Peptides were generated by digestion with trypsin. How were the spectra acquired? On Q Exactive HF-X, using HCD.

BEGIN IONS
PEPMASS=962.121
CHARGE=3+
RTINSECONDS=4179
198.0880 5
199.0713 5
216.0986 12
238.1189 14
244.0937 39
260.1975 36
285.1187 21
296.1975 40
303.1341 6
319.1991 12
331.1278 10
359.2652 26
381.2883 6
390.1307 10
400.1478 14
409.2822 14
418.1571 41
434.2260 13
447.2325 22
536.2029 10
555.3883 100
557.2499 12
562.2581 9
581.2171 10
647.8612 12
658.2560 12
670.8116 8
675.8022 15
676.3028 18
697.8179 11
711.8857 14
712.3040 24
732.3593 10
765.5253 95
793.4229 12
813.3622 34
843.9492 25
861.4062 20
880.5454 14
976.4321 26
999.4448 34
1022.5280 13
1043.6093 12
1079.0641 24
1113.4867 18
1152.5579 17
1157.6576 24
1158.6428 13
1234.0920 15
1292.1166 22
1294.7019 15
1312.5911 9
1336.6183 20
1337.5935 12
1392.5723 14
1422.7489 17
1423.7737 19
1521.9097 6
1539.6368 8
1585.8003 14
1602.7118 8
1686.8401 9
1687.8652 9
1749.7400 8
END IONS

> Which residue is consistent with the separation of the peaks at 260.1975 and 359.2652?
The gap equals 99.0677 and corresponds to valine (V), which has a residue mass of 99.0684.

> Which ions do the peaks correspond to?
555.3883 is y5; 765.5253 is y7; 418.1571 is b4; 296.1975 is int PVV; 244.0937 is int QD; 260.1975 is y2; 359.2652 is y3; 843.9492 is y15^2; 1079.0641 is y19^2; 1157.6576 is y10; 285.1187 is b3-H2O; 1152.5579 is y20^2; 1422.7489 is y13; 1234.0920 is y21^2; 1294.7019 is y11; 711.8857 is y13^2; 880.5454 is y8; 409.2822 is int IPVV; 400.1478 is b4-H2O; 793.4229 is y14^2; 647.8612 is y11^2; 1043.6093 is y9; 216.0986 is int SQ; 581.2171 is b5; 303.1341 is b3; 198.0880 is int SQ-H2O

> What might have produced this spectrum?
SSQDYM(+15.99)NNELTYGAHNYDPIPVVLK
Probability correct: 95%
Not ruled out: SQSDYM(+15.99)NNELTYGAHNYDPIPVVLK [5%]
The order of two neighbouring residues is in doubt.

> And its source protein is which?
Ornithine aminotransferase (OAT, Q6LFH8), residues 9 to 33.

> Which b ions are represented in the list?
b3, b4 and b5.

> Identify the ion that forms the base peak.
m/z 555.3883 is assigned as y5, that is, the last 5 residues (PVVLK), charge 1+.

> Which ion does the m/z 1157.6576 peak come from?
It is y10 at m/z 1157.6576: the last 10 residues (NYDPIPVVLK), charge 1+.